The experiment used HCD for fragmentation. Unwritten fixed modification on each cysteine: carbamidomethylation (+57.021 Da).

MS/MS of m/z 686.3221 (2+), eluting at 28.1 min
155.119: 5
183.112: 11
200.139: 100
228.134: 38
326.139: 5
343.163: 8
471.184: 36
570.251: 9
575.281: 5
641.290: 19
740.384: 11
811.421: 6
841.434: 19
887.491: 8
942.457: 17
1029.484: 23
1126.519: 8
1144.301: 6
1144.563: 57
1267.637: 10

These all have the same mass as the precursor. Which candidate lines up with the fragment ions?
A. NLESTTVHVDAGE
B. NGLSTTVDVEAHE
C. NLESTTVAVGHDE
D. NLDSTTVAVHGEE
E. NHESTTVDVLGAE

D: NLDSTTVAVHGEE.

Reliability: 99%
Assignments: 471.18: y4, 570.25: y5 +V, 641.29: y6 +A, 942.46: y9 +TTV, 1029.48: y10 +S, 228.13: b2 +NL, 343.16: b3 +D, 200.14: a2